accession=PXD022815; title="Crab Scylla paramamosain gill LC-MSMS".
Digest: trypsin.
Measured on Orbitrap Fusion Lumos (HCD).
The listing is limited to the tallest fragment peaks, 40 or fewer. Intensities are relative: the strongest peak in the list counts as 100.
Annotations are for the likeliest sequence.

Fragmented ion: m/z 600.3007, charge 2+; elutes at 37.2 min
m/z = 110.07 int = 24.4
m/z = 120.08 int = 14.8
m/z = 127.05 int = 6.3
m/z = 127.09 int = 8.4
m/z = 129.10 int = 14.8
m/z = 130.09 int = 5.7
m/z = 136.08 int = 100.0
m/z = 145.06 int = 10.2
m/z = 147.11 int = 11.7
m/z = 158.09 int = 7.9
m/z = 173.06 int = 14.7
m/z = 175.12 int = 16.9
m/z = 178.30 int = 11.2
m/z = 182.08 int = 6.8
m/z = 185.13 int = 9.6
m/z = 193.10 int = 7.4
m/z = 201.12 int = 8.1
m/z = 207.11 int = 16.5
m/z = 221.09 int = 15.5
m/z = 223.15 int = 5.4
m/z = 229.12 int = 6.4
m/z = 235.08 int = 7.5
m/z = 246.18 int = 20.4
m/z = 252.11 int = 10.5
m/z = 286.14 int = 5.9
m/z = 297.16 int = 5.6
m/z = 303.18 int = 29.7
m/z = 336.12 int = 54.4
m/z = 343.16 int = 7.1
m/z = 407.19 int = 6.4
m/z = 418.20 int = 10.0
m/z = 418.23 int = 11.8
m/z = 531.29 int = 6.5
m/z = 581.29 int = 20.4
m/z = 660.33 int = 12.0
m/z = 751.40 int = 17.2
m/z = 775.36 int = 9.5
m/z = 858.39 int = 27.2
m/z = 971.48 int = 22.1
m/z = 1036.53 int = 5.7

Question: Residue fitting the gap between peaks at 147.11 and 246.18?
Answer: The observed gap, 99.07, agrees with the residue mass of valine (V), 99.07.

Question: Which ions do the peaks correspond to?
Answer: y1+ = 147.11 | y2+ = 246.18 | y4+ = 418.23 | y5+ = 581.29 | y7+ = 751.40 | y10+ = 1036.53 | b2+ = 221.09 | b3+ = 336.12 | y1-H2O+ = 129.10 | y1-NH3+ = 130.09 | a2+ = 193.10 | internal GD-CO = 145.06 | internal GD = 173.06 | internal DL-CO = 201.12 | internal DL = 229.12 | internal GDL = 286.14 | internal GDLG = 343.16 | Imm-Y = 136.08

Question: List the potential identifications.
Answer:
  YGDLGIYGDVK (prob. 0.99)